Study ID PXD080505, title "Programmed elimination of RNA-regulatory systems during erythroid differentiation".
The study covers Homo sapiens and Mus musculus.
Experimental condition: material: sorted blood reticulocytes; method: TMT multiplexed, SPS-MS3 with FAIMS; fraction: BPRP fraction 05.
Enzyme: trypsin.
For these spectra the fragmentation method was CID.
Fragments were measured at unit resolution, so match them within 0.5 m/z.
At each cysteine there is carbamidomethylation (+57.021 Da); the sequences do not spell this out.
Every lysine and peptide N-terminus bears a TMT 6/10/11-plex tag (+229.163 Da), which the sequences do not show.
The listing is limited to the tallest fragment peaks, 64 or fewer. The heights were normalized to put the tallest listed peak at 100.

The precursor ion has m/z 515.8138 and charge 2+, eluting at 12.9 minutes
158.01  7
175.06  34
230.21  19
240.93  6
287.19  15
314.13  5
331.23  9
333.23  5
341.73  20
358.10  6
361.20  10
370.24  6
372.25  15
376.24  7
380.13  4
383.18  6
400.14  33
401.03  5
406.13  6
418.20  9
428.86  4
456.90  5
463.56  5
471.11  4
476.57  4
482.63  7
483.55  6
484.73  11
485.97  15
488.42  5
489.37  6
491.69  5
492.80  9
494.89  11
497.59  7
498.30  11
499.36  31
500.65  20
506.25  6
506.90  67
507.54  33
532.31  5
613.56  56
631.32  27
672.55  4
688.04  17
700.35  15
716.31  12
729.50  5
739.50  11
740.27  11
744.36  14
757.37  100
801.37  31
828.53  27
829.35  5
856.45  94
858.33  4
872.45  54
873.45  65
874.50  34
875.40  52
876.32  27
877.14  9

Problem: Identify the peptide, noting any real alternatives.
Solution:
1. GIVNSGVR, 99%

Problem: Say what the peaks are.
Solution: 175.06 [y1], 331.23 [y3], 418.20 [y4], 532.31 [y5], 631.32 [y6], 744.36 [y7], 287.19 [b1], 400.14 [b2], 499.36 [b3], 700.35 [b5], 757.37 [b6], 856.45 [b7], 158.01 [y1-17], 314.13 [y3-17], 372.25 [a2], 506.90 [precursor-18(2+)], 401.03 [b2 13C]

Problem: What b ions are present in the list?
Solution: b1, b2, b3, b5, b6 and b7.

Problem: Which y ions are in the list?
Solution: y1, y3, y4, y5, y6 and y7.

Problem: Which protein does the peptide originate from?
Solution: 26S proteasome non-ATPase regulatory subunit 2 (PSMD2, Q13200, Homo sapiens), residues 449 to 456 (not unique: other genes encoding it, 1).